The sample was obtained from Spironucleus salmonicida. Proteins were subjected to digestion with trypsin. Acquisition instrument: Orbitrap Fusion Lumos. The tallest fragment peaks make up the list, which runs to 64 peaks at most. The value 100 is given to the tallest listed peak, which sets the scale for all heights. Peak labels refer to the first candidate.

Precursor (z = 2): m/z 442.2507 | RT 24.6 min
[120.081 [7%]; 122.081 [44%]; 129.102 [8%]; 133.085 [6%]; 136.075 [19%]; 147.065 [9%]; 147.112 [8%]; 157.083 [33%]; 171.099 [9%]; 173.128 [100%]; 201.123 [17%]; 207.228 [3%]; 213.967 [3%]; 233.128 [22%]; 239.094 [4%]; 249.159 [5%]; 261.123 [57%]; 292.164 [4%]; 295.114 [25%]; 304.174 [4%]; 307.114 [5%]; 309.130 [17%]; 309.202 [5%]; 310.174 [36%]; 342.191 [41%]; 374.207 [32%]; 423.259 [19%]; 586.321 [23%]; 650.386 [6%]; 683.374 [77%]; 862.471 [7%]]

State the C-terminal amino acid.
It is lysine (K).

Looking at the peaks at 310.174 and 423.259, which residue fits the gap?
Subtraction gives 113.085, which matches the residue mass of leucine or isoleucine (L/I) (113.084).

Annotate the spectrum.
y1+ +K (147.112) | y2+ +Y (310.174) | y3+ +I (423.259) | y4+ +Y (586.321) | y5+ +P (683.374) | y5++ (342.191) | b2+ +SL (201.123) | y1-H2O+ (129.102) | y2-H2O+ (292.164) | a2+ (173.128) | int. PY-CO (233.128) | int. PY (261.123) | int. LPY (374.207) | imm. Y (136.075)

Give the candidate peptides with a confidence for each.
SLPYIYK 99%